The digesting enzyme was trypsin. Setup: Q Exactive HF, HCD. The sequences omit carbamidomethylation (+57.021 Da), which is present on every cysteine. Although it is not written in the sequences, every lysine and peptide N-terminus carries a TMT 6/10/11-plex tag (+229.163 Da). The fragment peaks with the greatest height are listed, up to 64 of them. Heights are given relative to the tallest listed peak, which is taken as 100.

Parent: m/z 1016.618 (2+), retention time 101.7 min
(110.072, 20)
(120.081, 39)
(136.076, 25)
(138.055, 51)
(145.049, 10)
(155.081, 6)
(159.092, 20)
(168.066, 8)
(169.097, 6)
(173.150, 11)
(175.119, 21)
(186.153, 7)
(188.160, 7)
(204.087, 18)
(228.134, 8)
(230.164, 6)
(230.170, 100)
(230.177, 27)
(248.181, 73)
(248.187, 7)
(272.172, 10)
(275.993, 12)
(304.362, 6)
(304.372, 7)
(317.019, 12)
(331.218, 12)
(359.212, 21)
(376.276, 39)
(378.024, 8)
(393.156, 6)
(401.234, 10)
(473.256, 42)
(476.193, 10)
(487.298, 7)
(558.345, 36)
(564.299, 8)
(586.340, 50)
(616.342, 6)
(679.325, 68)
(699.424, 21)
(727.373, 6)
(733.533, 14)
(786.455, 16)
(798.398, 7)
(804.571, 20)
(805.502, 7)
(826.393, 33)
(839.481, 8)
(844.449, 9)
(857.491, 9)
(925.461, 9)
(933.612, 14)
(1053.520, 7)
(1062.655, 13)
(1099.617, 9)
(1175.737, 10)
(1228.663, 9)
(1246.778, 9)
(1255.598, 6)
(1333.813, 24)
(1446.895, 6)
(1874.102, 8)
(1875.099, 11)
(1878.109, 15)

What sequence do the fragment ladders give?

Charge 2+ and m/z 1016.618 put the neutral mass of the precursor at 2031.221 Da.

Stepping through the y ions from the C-terminus, beginning from water plus a proton (19.018):
y1 376.276: +357.258 = K(+229.16)
y2 733.533: +357.257 = K(+229.16)
y3 804.571: +71.038 = A
y4 933.612: +129.041 = E
y5 1062.655: +129.043 = E
y6 1175.737: +113.082 = L/I
y7 1246.778: +71.041 = A
y8 1333.813: +87.035 = S
y9 1446.895: +113.082 = L/I
MH+ minus the last y ion: 585.33 = a gap (residues unknown)

In the b series, reading runs from the N-terminus and begins at a proton (1.007):
b1 359.212: +358.205 = E with the terminal +229.16
b2 473.256: +114.044 = N
b3 586.340: +113.084 = L/I
b4 699.424: +113.084 = L/I
b5 786.455: +87.031 = S
b6 857.491: +71.036 = A
b8 1099.617: +242.126 = a gap consistent with E + L/I
b9 1228.663: +129.046 = E
Whole peptide (MH+, less water) minus the last b ion: 785.56 = a gap (residues unknown)

ENLISALEEAKK is the matched peptide, and its calculated mass is 2031.218 Da. Note that the steps do not separate L from I.

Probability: 0.99
Explained peaks:
  230.170 intact tag
  331.218 a1
  359.212 b1
  376.276 y1
  473.256 b2
  558.345 a3
  586.340 b3
  699.424 b4
  733.533 y2
  786.455 b5
  804.571 y3
  839.481 b6-H2O
  857.491 b6
  933.612 y4
  1062.655 y5
  1099.617 b8
  1175.737 y6
  1228.663 b9
  1246.778 y7
  1333.813 y8
  1446.895 y9